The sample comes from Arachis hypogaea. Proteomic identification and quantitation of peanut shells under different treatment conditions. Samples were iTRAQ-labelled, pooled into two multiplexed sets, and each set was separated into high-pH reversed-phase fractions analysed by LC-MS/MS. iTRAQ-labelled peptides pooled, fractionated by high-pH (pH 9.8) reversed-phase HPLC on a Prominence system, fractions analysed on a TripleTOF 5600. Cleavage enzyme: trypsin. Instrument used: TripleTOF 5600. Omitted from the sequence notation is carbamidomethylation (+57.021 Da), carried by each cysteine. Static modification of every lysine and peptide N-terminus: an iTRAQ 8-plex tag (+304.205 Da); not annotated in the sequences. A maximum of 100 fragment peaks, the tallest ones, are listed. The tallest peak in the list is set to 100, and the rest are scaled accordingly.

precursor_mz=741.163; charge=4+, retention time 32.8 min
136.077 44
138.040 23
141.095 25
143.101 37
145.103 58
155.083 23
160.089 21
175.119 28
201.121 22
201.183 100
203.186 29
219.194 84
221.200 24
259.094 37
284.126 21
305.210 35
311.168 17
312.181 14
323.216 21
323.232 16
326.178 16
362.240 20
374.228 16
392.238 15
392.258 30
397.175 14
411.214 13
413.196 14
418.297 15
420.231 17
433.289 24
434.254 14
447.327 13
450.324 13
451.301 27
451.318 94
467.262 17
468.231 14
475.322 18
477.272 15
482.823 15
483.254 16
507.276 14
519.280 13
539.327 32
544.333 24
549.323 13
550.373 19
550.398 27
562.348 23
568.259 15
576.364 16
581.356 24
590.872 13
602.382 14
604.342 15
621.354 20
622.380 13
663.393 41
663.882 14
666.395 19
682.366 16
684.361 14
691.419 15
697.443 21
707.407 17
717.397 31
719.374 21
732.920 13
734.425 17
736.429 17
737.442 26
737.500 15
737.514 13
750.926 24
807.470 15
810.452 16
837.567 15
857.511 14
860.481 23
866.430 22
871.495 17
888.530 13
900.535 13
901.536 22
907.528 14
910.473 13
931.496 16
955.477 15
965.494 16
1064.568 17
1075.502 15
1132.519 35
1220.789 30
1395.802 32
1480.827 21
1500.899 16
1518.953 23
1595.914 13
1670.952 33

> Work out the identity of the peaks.
451.318 y1 +K | 550.398 y2 +V | 697.443 y3 +F | 737.514 b1 +K | 433.289 b2²⁺ +Q | 482.823 b3²⁺ +V | 707.407 b8²⁺ | 750.926 b9²⁺ +S | 807.470 b10²⁺ +L | 1670.952 b11 +G | 871.495 b12²⁺ +A | 581.356 b6-H2O²⁺ | 1395.802 b8-H2O | 1595.914 b10-H2O | 837.567 a2 | 305.210 cleaved tag

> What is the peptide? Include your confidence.
KQVGGTFSSLGAFDTCFVK (confident)

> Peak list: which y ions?
y1, y2 and y3.

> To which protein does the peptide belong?
Peptidase A1 domain-containing protein (Ahy_A08g038528, A0A445BTN3), residues 371 to 389; it is shared, with other genes numbering 1.